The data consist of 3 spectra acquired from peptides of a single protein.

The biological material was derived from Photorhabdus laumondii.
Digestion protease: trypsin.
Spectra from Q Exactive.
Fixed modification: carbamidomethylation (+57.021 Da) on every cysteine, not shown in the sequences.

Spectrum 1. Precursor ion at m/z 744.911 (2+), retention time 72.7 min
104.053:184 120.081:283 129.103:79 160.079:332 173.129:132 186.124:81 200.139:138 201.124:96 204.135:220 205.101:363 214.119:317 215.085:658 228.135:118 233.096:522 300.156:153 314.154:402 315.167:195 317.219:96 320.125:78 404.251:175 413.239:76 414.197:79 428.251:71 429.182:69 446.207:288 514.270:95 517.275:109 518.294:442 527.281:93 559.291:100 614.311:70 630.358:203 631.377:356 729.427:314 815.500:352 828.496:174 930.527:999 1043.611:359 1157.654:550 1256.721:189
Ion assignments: 204.135 (y2 +GK) | 317.219 (y3 +L) | 404.251 (y4 +S) | 518.294 (y5 +N) | 631.377 (y6 +I) | 815.500 (y8 +AL) | 930.527 (y9 +D) | 1043.611 (y10 +I) | 1157.654 (y11 +N) | 1256.721 (y12 +V) | 233.096 (b2 +MT) | 446.207 (b4 +VN) | 559.291 (b5 +I) | 129.103 (y1-18) | 186.124 (y2-18) | 215.085 (b2-18) | 314.154 (b3-18) | 429.182 (b4-17) | 205.101 (a2) | 173.129 (internal-TV-28) | 200.139 (internal-NI-28) | 201.124 (internal-TV) | 214.119 (internal-VN) | 228.135 (internal-NI) | 300.156 (internal-IDA) | 315.167 (internal-TVN) | 413.239 (internal-IDAL) | 414.197 (internal-NIDA) | 428.251 (internal-TVNI) | 104.053 (immonium M)
Putative IDs:
1. MTVNIDALINSLGK - 0.99

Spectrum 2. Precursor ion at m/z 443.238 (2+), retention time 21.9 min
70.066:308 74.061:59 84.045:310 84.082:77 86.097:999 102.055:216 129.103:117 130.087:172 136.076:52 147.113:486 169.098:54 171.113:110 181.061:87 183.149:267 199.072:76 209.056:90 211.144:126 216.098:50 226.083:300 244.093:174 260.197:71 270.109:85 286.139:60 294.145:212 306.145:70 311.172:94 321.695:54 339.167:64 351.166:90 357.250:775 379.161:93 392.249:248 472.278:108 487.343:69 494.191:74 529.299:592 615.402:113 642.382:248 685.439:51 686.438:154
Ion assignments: 147.113 (y1 +K) | 260.197 (y2 +I) | 357.250 (y3 +P) | 472.278 (y4 +D) | 529.299 (y5 +G) | 642.382 (y6 +L) | 321.695 (y6(2+)) | 244.093 (b2 +EN) | 129.103 (y1-18) | 130.087 (y1-17) | 226.083 (b2-18) | 339.167 (b3-18) | 102.055 (a1) | 216.098 (a2) | 171.113 (internal-LG) | 183.149 (internal-PI-28) | 211.144 (internal-PI) | 270.109 (internal-GDP) | 286.139 (internal-LGD) | 70.066 (immonium P) | 84.045 (immonium E-18) | 84.082 (immonium K-17) | 86.097 (immonium L/I)
Putative IDs:
1. ENLGDPIK - 0.99

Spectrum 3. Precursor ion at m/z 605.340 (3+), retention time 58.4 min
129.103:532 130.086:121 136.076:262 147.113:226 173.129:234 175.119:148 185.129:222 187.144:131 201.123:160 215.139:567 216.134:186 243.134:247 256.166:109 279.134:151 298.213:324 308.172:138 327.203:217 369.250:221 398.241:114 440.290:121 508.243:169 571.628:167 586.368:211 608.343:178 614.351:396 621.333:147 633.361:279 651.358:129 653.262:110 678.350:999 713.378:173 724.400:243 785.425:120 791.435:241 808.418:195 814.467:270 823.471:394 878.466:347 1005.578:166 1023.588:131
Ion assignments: 147.113 (y1 +K) | 508.243 (y4 +DM[Oxidation]V) | 621.333 (y5 +I) | 678.350 (y6 +G) | 791.435 (y7 +I) | 878.466 (y8 +S) | 216.134 (b2 +SK) | 724.400 (b8) | 823.471 (b9 +V) | 1023.588 (b11 +LS) | 129.103 (y1-18) | 130.086 (y1-17) | 614.351 (y6-64) | 814.467 (y8-64) | 1005.578 (b11-18)
Putative IDs:
1. SKPSGPLGVLSIGIDM[Oxidation]VK - 0.99

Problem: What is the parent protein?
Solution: Pyocin immunity protein (GPY51_13225, A0A6L9JNY3).

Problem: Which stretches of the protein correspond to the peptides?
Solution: MTVNIDALINSLGK (1-14), SKPSGPLGVLSIGIDMVK (29-46), ENLGDPIK (96-103).

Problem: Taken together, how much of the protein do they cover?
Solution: Together they cover 40 out of 152 residues (26%).